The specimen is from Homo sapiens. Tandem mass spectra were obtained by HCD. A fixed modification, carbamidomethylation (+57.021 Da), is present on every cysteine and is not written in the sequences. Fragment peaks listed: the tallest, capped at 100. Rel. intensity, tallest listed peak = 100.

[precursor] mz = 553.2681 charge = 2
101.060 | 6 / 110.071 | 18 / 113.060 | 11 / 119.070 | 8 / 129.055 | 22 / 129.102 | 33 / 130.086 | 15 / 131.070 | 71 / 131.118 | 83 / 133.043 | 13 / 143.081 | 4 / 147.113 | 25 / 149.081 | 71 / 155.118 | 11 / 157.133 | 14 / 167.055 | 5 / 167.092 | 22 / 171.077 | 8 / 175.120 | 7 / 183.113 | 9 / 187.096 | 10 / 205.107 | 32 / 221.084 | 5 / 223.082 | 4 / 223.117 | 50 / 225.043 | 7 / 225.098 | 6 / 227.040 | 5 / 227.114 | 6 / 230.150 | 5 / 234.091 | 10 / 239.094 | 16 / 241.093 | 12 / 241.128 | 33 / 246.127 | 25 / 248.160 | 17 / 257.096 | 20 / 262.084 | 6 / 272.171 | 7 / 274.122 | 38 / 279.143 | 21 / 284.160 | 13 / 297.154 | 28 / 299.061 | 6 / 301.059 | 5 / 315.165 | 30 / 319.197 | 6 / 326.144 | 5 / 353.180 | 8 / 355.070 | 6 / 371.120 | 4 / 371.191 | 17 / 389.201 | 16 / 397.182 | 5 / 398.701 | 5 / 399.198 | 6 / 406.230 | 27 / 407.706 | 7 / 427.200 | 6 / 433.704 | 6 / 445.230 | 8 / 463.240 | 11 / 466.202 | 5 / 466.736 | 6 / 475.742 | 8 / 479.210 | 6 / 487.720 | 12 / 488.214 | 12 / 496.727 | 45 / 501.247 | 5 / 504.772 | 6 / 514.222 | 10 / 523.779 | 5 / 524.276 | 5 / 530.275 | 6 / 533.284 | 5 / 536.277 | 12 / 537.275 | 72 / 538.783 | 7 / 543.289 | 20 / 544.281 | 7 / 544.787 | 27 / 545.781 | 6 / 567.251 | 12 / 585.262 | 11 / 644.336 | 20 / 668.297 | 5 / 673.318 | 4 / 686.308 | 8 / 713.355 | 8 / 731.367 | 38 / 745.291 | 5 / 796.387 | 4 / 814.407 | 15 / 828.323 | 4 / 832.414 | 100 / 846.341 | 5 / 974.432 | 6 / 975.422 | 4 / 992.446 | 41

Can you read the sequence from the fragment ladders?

The precursor's neutral mass is 1104.522 Da, given m/z 553.2681 and charge 2+.

y ladder, starting at 19.018 for water plus a proton, read from the C-terminus:
y1 147.113: +128.095 = K
y2 248.160: +101.047 = T
y3 319.197: +71.037 = A
y4 406.230: +87.033 = S
y5 543.289: +137.059 = H
y6 644.336: +101.047 = T
y7 731.367: +87.031 = S
y8 832.414: +101.047 = T
y9 992.446: +160.032 = C(+57.02)
From the last y ion to the intact peptide (MH+): 113.08 = L/I

ICTSTHSATK, calculated mass 1104.523 Da, is the peptide that was matched. These steps cannot tell L from I.

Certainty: very strong
Annotation: 110.07 is imm(H), 129.10 is y1-H2O, 130.09 is y1-NH3, 133.04 is imm(C(cam)), 147.11 is y1, 230.15 is y2-H2O, 246.13 is a2, 248.16 is y2, 274.12 is b2, 319.20 is y3, 326.14 is internal STH, 389.20 is y4-NH3, 397.18 is internal THSA, 406.23 is y4, 407.71 is y8-H2O++, 487.72 is y9-H2O++, 488.21 is y9-NH3++, 496.73 is y9++, 543.29 is y5, 644.34 is y6, 713.36 is y7-H2O, 731.37 is y7, 814.41 is y8-H2O, 832.41 is y8, 974.43 is y9-H2O, 975.42 is y9-NH3, 992.45 is y9